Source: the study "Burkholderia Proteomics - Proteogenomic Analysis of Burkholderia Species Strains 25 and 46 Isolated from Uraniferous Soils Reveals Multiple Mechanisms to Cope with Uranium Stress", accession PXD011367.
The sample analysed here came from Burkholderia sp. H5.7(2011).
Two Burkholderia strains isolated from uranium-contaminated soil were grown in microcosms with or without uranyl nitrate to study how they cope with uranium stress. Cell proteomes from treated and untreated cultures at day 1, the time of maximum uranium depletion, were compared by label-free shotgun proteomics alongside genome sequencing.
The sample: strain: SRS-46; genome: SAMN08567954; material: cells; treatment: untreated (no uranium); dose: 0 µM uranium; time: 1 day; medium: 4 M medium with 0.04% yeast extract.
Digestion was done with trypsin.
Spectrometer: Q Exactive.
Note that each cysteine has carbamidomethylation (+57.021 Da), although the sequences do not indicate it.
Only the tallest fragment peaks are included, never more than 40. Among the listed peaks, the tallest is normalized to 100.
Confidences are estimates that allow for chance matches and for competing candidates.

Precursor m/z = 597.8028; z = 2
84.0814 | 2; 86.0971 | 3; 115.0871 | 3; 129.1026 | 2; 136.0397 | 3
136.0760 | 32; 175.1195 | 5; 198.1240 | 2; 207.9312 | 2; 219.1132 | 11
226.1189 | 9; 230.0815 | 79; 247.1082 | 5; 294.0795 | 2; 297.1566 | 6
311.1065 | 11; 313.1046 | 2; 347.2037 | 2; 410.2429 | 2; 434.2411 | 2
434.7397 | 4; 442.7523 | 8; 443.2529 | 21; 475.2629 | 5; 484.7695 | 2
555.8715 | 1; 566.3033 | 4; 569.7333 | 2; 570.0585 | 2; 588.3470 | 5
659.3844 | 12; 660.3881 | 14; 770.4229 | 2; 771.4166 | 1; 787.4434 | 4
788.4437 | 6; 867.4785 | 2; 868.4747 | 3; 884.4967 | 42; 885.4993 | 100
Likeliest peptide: YM[Oxidation]PQAIQATR
Match confidence: confident
Runners-up: none close
Chemical formula: C51H83N15O16S
Calculated monoisotopic mass: 1193.5863 Da
Precursor mass error: +4.0 ppm
Explained intensity: 34%
Backbone bonds with an ion: 7 of 9
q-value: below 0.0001
Residues the ladder does not order: Y1-M2, A8-T9
Fragment assignments: 884.4967: y(8), 136.0760: imm. Y, 659.3844: y(6), 311.1065: b(2), 442.7523: y(8)²⁺, 297.1566: internal PQA, 175.1195: y(1), 247.1082: b(2)-CH4SO, 588.3470: y(5), 475.2629: y(4), 787.4434: y(7), 86.0971: imm. L/I, 347.2037: y(3), 410.2429: internal PQAI, 434.2411: y(8)-NH3²⁺, 770.4229: y(7)-NH3